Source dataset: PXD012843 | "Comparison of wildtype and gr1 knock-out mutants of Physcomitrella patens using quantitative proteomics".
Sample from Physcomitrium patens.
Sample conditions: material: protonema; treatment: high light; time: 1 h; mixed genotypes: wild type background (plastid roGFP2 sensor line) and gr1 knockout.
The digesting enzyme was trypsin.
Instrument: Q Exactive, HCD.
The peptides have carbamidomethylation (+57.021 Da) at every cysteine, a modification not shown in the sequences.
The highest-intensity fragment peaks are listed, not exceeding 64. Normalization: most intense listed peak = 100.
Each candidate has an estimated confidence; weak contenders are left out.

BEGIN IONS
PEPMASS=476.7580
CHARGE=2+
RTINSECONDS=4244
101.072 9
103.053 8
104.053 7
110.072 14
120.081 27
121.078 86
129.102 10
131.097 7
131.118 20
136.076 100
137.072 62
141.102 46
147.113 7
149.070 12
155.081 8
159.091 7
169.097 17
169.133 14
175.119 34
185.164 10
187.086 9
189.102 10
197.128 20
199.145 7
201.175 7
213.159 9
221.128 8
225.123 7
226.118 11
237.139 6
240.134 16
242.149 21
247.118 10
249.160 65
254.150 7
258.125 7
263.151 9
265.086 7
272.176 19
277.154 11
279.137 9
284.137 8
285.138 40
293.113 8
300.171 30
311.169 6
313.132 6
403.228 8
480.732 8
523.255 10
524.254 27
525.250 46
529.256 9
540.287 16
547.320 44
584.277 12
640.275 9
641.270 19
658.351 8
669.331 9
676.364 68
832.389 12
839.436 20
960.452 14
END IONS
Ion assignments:
y1: 175.119
y5: 547.320
y6: 676.364
b2: 277.154
y4-NH3++: 237.139
y6-H2O: 658.351
a2: 249.160
immonium Y: 136.076
Proposed peptide: LYEGTLTR (prob. 99%)
PTMs: none
Precursor error: -1.2 ppm
Matched intensity: 28%
Protein: Uncharacterized protein (LOC112291947, A0A2K1JH32)
Organism: Physcomitrium patens
Precursor neutral mass: 951.501 Da
Order not fixed by the main ion series: L1-Y2, G4-T7